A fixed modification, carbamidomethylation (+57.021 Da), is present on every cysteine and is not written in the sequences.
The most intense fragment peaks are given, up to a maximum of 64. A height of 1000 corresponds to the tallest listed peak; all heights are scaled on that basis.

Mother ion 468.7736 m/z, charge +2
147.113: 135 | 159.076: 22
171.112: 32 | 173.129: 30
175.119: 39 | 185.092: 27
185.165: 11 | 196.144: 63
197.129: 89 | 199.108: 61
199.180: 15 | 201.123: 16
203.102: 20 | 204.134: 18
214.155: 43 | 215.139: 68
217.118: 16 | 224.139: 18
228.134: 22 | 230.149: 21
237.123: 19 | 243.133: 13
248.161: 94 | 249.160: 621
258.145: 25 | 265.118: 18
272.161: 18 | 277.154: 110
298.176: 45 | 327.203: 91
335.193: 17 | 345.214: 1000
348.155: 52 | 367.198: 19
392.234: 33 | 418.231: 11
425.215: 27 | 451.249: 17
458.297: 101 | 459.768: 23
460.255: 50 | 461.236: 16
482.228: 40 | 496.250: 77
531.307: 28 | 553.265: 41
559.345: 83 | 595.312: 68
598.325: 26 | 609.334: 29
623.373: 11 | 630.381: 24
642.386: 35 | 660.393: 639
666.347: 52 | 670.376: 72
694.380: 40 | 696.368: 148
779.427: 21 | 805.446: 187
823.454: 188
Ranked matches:
* LYTTLPTK (99%)
Modifications: none
Elemental formula: C44H73N9O13
Calculated mass: 935.5328 Da
Precursor mass error: -0.1 ppm
Explained intensity: 75%
Bond coverage: 7 of 7
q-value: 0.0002
Source protein: Eukaryotic translation initiation factor 3 subunit L (eif-3.L, Q95QW0)
Residues: 436-443
Observed mass: 935.533 Da
Ions assigned: y1 +K = 147.113, y2 +T = 248.161, y3 +P = 345.214, y4 +L = 458.297, y5 +T = 559.345, y6 +T = 660.393, y7 +Y = 823.454, b2 +LY = 277.154, y2-H2O = 230.149, y3-H2O = 327.203, y6-H2O = 642.386, y7-H2O = 805.446, b4-H2O = 461.236, a2 = 249.160, p-H2O²⁺ = 459.768, p-NH3²⁺ = 460.255, int(PT-CO) = 171.112, int(TT-H2O) = 185.092, int(TL-H2O) = 197.129, int(PT) = 199.108, int(TT) = 203.102, int(TL) = 215.139, int(YT-CO) = 237.123, int(YT) = 265.118

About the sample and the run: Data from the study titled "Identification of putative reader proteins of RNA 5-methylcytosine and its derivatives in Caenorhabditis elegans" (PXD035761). Organism of origin: Caenorhabditis elegans. RNA pulldown study to find proteins that read 5-methylcytosine (m5C) and its oxidised derivatives (hm5C, hm5Cm, f5C) in C. elegans. Biotinylated RNA baits carrying modified cytosines in single-strand, double-strand and loop contexts were incubated with whole-worm lysates from gravid adults, with beads-only and unmodified-C baits as controls, in biological triplicate. Sample conditions: material: whole worm lysate, RNA bait pulldown; time: gravid adult; medium: NGM plates with E. coli HB101. Digestion protease: trypsin. Instrument of acquisition: Q Exactive. Charge deconvolution was applied to those fragments whose charge was readable.